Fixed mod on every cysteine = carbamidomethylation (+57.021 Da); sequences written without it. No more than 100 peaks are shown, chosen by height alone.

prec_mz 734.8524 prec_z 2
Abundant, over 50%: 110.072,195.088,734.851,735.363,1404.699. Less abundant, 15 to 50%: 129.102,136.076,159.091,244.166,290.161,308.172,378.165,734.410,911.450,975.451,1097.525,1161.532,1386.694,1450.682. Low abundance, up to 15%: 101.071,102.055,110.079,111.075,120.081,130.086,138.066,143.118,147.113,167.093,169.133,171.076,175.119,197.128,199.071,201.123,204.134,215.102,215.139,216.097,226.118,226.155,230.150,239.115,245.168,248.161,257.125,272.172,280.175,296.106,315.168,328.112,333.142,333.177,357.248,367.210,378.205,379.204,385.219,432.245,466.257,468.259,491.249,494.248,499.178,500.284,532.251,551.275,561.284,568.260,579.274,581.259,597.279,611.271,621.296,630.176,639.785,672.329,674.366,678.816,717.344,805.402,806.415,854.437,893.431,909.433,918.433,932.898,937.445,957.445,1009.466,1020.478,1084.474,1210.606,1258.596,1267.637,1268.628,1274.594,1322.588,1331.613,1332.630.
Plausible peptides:
1. HGLWGSGLEM[Oxidation]HTK, high
Theoretical neutral mass: 1467.6929 Da
Precursor mass error: -1.8 ppm
Explained intensity: 52%
Bonds covered: 9 of 12
Protein: Betaine--homocysteine S-methyltransferase 1 (bhmt, Q32LQ4)
Observed mass: 1467.690 Da
Order taken from the database: S6-E9
Assignments: immonium E = 102.055; immonium H = 110.072; immonium H iso1 = 111.075; y1-H2O = 129.102; y1-NH3 = 130.086; y1 = 147.113; immonium W = 159.091; a2 = 167.093; b2 = 195.088; y2-H2O = 230.150; HT internal = 239.115; y2 = 248.161; a3 = 280.175; b3-H2O = 290.161; b3 = 308.172; GSGL internal = 315.168; y3-H2O = 367.210; y3 = 385.219; a4 = 466.257; b4 = 494.248; y4 = 532.251; b5 = 551.275; y10++ = 581.259; b11++ = 611.271; parent++ = 734.851; y8-CH4SO = 854.437; y9-CH4SO = 911.450; y8 = 918.433; b9 = 937.445; y9-H2O = 957.445; y9 = 975.451; b10 = 1084.474; y10 = 1161.532; b12-CH4SO = 1258.596; y12-CH4SO = 1267.637; y11 = 1274.594; b12 = 1322.588; y12 = 1331.613

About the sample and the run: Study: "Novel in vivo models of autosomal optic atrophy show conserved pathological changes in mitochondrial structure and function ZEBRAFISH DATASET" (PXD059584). Material from Danio rerio was analysed. Conditions of this sample: material: larval heads. Peptides were produced with trypsin as the protease. Instrument = Q Exactive. The software merged each recognised isotope cluster into one peak at charge 1.